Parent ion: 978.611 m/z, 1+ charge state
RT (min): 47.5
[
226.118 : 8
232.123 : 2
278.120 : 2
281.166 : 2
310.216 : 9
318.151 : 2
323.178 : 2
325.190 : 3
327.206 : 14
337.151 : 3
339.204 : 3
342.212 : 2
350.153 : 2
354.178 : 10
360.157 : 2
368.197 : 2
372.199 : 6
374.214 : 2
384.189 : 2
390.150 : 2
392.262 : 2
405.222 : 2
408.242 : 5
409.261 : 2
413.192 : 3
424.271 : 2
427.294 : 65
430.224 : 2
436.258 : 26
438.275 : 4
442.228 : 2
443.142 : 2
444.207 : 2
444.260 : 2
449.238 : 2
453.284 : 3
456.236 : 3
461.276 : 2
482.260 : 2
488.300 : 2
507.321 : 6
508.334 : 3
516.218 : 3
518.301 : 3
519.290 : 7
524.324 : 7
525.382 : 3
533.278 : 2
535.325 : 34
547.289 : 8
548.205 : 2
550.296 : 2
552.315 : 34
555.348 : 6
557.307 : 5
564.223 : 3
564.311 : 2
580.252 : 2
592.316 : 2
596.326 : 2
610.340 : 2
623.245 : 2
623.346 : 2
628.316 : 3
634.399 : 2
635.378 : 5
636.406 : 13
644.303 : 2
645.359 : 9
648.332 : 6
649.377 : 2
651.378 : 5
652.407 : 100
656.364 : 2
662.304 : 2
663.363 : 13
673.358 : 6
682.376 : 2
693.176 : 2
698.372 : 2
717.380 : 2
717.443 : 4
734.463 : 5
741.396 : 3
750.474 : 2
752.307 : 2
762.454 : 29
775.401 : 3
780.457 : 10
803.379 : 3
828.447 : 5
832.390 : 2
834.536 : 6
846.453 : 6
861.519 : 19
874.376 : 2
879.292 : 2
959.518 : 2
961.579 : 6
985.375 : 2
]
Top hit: VVQPQPLVV, probability 99%
Molecular formula: C46H79N11O12 | Calculated monoisotopic mass: 977.5910 Da | Intensity explained: 62% | Protein match: Bromodomain-containing protein 4 (BRD4, O60885) | Residues: 1101-1109 | Species: Homo sapiens | Precursor neutral mass: 977.604 Da
Assigned peaks: y4 427.294; y5 555.348; y6 652.407; y7 780.457; b3 327.206; b4 424.271; b5 552.315; b6 649.377; b7 762.454; b8 861.519; y6-17 635.378; a5 524.324; a7 734.463; precursor-17 961.579; internal QP 226.118; internal PLV 310.216; internal PQP 323.178; internal VQP 325.190; internal QPL 339.204; internal QPQ 354.178; internal PQPL 436.258; internal QPLV 438.275; internal PQPLV 535.325

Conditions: Sample: Homo sapiens. Conditions of this sample: material: pancreatic islets; clinical group: non-diabetic donor; treatment: none (untreated); extract: HLA class I-bound peptides (W6/32 immunoprecipitation). Protease: none. Acquisition instrument: timsTOF SCP.